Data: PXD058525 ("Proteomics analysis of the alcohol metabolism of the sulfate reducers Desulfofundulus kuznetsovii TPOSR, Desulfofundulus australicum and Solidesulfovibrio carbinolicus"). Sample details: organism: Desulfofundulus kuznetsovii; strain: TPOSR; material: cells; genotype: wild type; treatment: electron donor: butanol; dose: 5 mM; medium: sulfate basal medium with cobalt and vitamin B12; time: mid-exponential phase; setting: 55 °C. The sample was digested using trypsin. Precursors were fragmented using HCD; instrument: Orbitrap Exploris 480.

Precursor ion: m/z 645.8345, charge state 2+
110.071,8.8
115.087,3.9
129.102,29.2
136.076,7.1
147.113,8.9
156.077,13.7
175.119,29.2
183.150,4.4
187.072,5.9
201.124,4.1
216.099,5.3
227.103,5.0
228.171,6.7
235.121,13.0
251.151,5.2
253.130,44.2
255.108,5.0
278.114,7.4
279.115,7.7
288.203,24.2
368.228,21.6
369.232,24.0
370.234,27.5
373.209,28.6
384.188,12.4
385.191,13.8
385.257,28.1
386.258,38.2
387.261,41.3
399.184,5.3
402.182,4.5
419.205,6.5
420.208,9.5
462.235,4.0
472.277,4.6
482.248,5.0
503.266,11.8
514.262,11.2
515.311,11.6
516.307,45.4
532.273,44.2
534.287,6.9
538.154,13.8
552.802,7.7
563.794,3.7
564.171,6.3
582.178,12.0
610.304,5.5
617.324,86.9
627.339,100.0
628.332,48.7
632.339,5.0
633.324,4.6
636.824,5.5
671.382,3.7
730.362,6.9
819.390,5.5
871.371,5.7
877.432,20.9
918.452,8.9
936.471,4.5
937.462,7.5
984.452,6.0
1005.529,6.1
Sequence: GEVKFEEVPEK
Probability correct: 0.99
Modified residues: none; Formula: C58H91N13O20; Theoretical neutral mass: 1289.6503 Da; Mass error: +3.2 ppm; Share of listed intensity explained: 23%; Bonds covered: 8 of 10; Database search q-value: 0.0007; Observed mass: 1289.654 Da
Ions assigned: y1-18 at 129.102, y1 at 147.113, b2 at 187.072, y3 at 373.209, y4 at 472.277, y8^2 at 503.266, y9^2 at 552.802, y10^2 at 617.324, precursor-18^2 at 636.824, y6 at 730.362, b7 at 819.390, y7 at 877.432, b8 at 918.452, y8 at 1005.529